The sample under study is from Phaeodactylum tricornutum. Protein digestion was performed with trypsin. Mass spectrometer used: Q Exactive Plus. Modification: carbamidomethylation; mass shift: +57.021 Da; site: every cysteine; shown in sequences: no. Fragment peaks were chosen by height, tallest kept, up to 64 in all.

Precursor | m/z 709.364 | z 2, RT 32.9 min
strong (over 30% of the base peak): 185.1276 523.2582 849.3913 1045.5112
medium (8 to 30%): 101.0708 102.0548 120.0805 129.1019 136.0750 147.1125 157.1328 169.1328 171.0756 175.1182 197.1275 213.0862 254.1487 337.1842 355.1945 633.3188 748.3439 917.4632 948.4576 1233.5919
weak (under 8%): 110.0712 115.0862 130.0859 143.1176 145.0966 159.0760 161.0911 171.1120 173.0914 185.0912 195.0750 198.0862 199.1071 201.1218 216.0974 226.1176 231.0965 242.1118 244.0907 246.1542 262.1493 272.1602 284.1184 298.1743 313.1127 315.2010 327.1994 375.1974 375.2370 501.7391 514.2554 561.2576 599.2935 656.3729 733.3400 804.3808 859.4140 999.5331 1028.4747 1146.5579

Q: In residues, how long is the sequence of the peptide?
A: It contains 13 residues.

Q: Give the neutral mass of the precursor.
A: From (m/z − 1.00728) × 2 we get 1416.713 Da.

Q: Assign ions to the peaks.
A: 1045.5112 is y9+, 849.3913 is y7+, 185.1276 is b2+, 523.2582 is y9++, 157.1328 is a2+, 175.1182 is y1+, 169.1328 is int(PV-CO), 254.1487 is b3-H2O+, 197.1275 is int(PV), 633.3188 is y5+, 948.4576 is y8+, 1233.5919 is y11+, 748.3439 is y6+, 355.1945 is b4-H2O+, 102.0548 is immonium E, 1146.5579 is y10+, 272.1602 is b3+, 171.1120 is int(TP-CO), 159.0760 is int(AS), 298.1743 is int(TPV), 201.1218 is int(VT), 262.1493 is y2+, 514.2554 is y9-H2O++, 375.2370 is y3+, 199.1071 is int(TP)

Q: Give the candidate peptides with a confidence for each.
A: LASTPVTDEELSR
Confidence in the match: 99%
Other possibilities: none in contention

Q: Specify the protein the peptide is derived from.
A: Mitochondrial processing peptidase (PTTT1_LOCUS19723, A0A8J9X1Y6), residues 343 to 355.

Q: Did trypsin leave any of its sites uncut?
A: None.

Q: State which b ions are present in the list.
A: b2 and b3.

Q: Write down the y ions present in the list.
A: y1, y2, y3, y5, y6, y7, y8, y9, y10 and y11.